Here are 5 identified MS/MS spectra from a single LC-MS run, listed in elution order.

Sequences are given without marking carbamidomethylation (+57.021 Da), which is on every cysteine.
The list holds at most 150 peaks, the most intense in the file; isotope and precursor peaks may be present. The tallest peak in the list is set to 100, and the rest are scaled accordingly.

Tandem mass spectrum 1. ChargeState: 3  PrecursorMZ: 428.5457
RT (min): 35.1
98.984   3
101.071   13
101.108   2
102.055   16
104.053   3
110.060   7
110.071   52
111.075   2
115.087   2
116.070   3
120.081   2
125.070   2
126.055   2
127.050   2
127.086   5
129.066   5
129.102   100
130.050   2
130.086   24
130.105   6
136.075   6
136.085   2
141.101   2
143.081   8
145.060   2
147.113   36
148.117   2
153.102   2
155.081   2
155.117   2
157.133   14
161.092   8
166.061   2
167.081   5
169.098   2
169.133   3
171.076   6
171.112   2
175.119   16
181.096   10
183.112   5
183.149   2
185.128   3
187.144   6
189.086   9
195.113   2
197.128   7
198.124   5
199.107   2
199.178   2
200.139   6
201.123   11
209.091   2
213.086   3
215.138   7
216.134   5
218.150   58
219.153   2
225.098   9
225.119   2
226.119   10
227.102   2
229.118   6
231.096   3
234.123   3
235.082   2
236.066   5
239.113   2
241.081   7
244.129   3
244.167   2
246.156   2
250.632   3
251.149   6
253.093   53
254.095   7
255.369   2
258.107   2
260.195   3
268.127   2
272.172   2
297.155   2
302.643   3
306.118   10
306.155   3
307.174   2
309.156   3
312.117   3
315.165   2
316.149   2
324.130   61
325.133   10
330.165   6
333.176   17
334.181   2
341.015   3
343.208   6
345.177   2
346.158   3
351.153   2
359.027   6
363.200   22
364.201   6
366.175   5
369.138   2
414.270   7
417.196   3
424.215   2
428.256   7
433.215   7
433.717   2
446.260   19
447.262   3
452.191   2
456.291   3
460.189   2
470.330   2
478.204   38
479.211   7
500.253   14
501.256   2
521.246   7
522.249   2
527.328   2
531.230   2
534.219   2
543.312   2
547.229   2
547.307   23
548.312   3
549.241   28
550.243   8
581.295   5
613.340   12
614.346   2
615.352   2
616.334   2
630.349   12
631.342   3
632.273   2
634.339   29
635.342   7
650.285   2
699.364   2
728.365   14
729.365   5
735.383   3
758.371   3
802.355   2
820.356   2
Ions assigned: 147.113: y1, 218.150: y2, 333.176: y3, 446.260: y4, 547.307: y5, 634.339: y6, 735.383: y7, 253.093: b2, 127.050: b2²⁺, 324.130: b3, 478.204: b5, 549.241: b6, 650.285: b7, 129.102: y1-H2O, 130.086: y1-NH3, 200.139: y2-H2O, 201.123: y2-NH3, 315.165: y3-H2O, 316.149: y3-NH3, 616.334: y6-H2O, 235.082: b2-H2O, 306.118: b3-H2O, 460.189: b5-H2O, 531.230: b6-H2O, 632.273: b7-H2O, 820.356: b9-H2O, 225.098: a2, 521.246: a6, 101.071: int. GA-CO, 127.086: int. PG-CO, 129.066: int. GA, 141.101: int. AP-CO, 155.081: int. PG, 161.092: int. TS-CO, 169.098: int. AP, 171.076: int. TS-H2O, 187.144: int. TL-CO, 189.086: int. TS, 197.128: int. TL-H2O, 215.138: int. TL, 226.119: int. APG, 229.118: int. LD, 297.155: int. APGA, 306.155: int. HAP, 330.165: int. TLD, 417.196: int. STLD, 101.108: imm. K, 110.071: imm. H, 111.075: imm. H isotope, 130.105: y1-H2O isotope, 148.117: y1 isotope, 219.153: y2 isotope, 254.095: b2 isotope, 325.133: b3 isotope, 334.181: y3 isotope, 447.262: y4 isotope, 479.211: b5 isotope, 522.249: a6 isotope, 548.312: y5 isotope, 550.243: b6 isotope, 635.342: y6 isotope
Proposed peptides:
- DHAPGATSTLDAK - 99%
Mods: none | Backbone bonds with an ion: 10 of 12
Apparently also in the isolation window: SKEEQELHDIHSTR/4 at m/z 427.96, with 175.119: y1, 216.134: b2, 345.177: b3, 363.200: y3, 500.253: y4, 613.340: y5, 728.365: y6

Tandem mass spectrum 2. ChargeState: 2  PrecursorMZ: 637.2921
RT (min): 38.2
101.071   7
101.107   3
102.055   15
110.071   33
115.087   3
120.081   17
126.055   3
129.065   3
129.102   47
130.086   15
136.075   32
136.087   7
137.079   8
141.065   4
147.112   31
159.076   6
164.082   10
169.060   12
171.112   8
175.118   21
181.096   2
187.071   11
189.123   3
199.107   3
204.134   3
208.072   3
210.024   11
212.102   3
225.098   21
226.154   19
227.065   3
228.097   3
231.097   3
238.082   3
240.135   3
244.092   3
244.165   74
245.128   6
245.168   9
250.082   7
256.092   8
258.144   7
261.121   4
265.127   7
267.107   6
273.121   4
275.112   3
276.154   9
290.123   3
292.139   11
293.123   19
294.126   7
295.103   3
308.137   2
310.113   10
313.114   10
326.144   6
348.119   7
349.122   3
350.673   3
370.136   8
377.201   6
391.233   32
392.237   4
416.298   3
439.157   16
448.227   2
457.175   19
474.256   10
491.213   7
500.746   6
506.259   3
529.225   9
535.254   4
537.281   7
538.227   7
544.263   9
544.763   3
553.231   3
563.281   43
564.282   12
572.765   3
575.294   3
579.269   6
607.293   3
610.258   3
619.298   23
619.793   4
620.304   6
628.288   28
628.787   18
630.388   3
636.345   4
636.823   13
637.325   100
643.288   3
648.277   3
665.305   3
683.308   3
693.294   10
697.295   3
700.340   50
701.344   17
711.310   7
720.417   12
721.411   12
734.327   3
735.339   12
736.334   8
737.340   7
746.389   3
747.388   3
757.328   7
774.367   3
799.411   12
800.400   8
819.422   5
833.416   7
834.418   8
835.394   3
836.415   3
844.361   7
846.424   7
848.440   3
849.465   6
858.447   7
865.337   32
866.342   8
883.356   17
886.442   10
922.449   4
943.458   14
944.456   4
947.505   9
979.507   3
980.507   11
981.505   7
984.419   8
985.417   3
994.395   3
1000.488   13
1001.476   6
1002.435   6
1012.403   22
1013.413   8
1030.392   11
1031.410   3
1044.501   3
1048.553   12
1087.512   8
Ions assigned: 147.112: y1, 244.165: y2, 391.233: y3, 506.259: y4, 563.281: y5, 700.340: y6, 350.673: y6²⁺, 799.411: y7, 886.442: y8, 943.458: y9, 1000.488: y10, 500.746: y10²⁺, 1087.512: y11, 544.263: y11²⁺, 572.765: y12²⁺, 187.071: b2, 711.310: b8, 883.356: b10, 129.102: y1-H2O, 130.086: y1-NH3, 226.154: y2-H2O, 683.308: y6-NH3, 535.254: y11-H2O²⁺, 169.060: b2-H2O, 256.092: b3-H2O, 313.114: b4-H2O, 370.136: b5-H2O, 457.175: b6-H2O, 693.294: b8-H2O, 865.337: b10-H2O, 1012.403: b11-H2O, 102.055: a1, 159.076: a2, 628.288: precursor-H2O²⁺, 245.128: int. FP, 310.113: int. HGD, 101.107: imm. K, 110.071: imm. H, 120.081: imm. F, 245.168: y2 isotope, 392.237: y3 isotope, 544.763: y11²⁺ isotope, 564.282: y5 isotope, 628.787: precursor-H2O²⁺ isotope, 701.344: y6 isotope, 866.342: b10-H2O isotope, 944.456: y9 isotope, 1013.413: b11-H2O isotope
Proposed peptides:
- EGSGGSVHGDFPK - 99%
Mods: none | Backbone bonds with an ion: 12 of 12

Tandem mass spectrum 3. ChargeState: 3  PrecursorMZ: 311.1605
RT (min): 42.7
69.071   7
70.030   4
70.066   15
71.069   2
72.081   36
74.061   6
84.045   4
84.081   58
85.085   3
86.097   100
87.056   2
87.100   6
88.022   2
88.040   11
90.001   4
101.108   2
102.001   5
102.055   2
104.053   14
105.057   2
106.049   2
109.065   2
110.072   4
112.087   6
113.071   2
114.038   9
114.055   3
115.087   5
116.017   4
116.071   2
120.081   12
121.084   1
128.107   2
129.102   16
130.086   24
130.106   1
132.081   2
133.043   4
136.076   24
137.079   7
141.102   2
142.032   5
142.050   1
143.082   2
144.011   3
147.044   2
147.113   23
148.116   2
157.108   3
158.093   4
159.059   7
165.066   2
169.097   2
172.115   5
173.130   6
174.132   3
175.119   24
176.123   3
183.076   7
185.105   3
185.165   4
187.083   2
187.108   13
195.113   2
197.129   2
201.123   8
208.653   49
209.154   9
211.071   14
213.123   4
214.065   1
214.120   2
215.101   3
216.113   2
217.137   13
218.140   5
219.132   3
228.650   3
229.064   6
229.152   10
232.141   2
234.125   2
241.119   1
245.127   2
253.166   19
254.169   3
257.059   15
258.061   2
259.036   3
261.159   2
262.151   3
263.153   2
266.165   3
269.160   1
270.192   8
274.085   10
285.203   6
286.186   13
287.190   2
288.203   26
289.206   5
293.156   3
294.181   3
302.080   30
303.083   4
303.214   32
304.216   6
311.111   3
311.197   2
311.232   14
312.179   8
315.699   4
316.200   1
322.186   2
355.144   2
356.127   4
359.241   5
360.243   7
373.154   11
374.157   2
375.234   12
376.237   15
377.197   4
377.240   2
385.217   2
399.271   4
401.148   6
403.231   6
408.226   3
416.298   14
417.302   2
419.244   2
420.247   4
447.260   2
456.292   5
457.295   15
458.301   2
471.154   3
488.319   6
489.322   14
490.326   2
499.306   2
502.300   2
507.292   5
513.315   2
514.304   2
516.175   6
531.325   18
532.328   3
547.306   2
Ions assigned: 147.113: y1, 74.061: y1²⁺, 303.214: y2, 416.298: y3, 208.653: y3²⁺, 531.325: y4, 266.165: y4²⁺, 401.148: b3, 516.175: b4, 129.102: y1-H2O, 130.086: y1-NH3, 285.203: y2-H2O, 286.186: y2-NH3, 399.271: y3-NH3, 513.315: y4-H2O, 514.304: y4-NH3, 373.154: a3, 385.217: int. DLR, 70.066: imm. P, 84.081: imm. K-NH3, 86.097: imm. L/I, 87.056: imm. N, 88.040: imm. D, 101.108: imm. K, 104.053: imm. M, 112.087: imm. R-NH3, 71.069: imm. P isotope, 85.085: imm. K-NH3 isotope, 87.100: imm. L/I isotope, 105.057: imm. M isotope, 130.106: y1-H2O isotope, 148.116: y1 isotope, 209.154: y3²⁺ isotope, 287.190: y2-NH3 isotope, 304.216: y2 isotope, 374.157: a3 isotope, 417.302: y3 isotope, 532.328: y4 isotope
Proposed peptides:
- [Acetyl]-M[Oxidation]NPDLRK - 98%
Mods: acetylation on the N-terminus and oxidation on M1 | Backbone bonds with an ion: 4 of 6

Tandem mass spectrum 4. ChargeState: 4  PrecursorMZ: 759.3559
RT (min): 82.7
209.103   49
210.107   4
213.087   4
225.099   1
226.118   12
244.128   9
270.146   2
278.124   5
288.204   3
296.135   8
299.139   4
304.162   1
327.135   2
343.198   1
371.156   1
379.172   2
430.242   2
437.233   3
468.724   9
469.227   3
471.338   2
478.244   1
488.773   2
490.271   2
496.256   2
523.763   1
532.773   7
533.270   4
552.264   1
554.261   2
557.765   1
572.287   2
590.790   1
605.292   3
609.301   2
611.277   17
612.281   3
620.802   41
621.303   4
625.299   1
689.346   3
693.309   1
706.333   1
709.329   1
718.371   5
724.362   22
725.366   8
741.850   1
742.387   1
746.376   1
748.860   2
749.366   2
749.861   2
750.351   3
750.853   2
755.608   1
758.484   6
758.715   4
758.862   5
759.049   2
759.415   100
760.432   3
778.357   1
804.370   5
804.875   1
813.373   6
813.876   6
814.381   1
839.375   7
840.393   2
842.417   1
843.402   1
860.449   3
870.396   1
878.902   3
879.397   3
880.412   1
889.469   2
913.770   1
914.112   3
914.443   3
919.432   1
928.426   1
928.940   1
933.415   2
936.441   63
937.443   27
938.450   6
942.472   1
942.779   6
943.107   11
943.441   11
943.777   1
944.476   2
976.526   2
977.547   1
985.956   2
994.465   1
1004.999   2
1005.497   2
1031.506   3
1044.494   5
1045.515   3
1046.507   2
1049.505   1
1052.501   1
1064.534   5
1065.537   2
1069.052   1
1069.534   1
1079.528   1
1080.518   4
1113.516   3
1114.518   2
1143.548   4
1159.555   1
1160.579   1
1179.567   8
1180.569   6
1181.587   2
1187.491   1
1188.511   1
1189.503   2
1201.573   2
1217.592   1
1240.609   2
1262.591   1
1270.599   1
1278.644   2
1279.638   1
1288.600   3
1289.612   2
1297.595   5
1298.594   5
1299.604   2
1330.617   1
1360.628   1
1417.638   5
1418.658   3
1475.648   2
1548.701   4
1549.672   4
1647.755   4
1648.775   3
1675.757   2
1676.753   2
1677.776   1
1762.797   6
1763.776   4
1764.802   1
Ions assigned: 304.162: y2, 554.261: y4, 611.277: y5, 724.362: y6, 839.375: y7, 936.441: y8, 468.724: y8²⁺, 1064.534: y9, 532.773: y9²⁺, 1179.567: y10, 1278.644: y11, 913.770: y23³⁺, 942.779: y24³⁺, 209.103: b2, 296.135: b3, 496.256: b5, 625.299: b6, 748.860: b13²⁺, 813.373: b14²⁺, 878.902: b15²⁺, 928.426: b16²⁺, 985.956: b17²⁺, 919.432: y8-NH3, 523.763: y9-H2O²⁺, 278.124: b3-H2O, 379.172: b4-H2O, 478.244: b5-H2O, 994.465: b9-NH3, 804.370: b14-H2O²⁺, 870.396: b15-NH3²⁺, 213.087: int. PD, 225.099: int. HS, 244.128: int. DK, 343.198: int. VDK, 210.107: b2 isotope, 469.227: y8²⁺ isotope, 533.270: y9²⁺ isotope, 612.281: y5 isotope, 725.366: y6 isotope, 749.366: b13²⁺ isotope, 749.861: b13²⁺ 2nd isotope, 804.875: b14-H2O²⁺ isotope, 813.876: b14²⁺ isotope, 814.381: b14²⁺ 2nd isotope, 879.397: b15²⁺ isotope, 914.112: y23³⁺ isotope, 914.443: y23³⁺ 2nd isotope, 937.443: y8 isotope, 938.450: y8 2nd isotope, 943.107: y24³⁺ isotope, 943.441: y24³⁺ 2nd isotope, 943.777: y24³⁺ 3rd isotope, 1065.537: y9 isotope, 1180.569: y10 isotope, 1279.638: y11 isotope
Proposed peptides:
- AHSTVETERLDQEEMVDKPDIGSYER - 99%
Mods: none | Backbone bonds with an ion: 15 of 25

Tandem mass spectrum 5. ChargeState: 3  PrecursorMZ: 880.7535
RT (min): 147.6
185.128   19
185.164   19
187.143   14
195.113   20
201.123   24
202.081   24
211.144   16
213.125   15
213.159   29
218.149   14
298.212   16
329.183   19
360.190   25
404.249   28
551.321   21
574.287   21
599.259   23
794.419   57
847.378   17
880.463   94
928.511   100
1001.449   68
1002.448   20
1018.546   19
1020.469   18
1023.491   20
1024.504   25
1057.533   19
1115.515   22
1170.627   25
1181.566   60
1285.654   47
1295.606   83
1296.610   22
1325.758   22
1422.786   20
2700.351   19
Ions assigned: 404.249: y4, 551.321: y5, 794.419: y7, 1023.491: y9, 1181.566: y11, 1295.606: y12, 599.259: b5, 847.378: b7, 1001.449: b9-H2O, 329.183: int. TIN, 1002.448: b9-H2O isotope, 1296.610: y12 isotope
Proposed peptides:
- TCSHLFTATINVNSANDGWFGSLK - 90%
Mods: only the fixed ones | Backbone bonds with an ion: 8 of 23

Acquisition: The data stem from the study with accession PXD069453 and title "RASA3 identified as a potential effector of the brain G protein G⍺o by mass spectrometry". Sample origin: Mus musculus. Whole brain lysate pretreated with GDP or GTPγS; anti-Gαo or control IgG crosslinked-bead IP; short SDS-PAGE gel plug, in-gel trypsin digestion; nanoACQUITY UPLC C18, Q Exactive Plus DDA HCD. Sample details: material: whole brain lysate immunoprecipitate; treatment: anti-Gαo IP, GTPγS; dose: 100 µM nucleotide; extract: gel plug in-gel tryptic digest. The digestion used trypsin. Mass spectrometer used: Q Exactive Plus.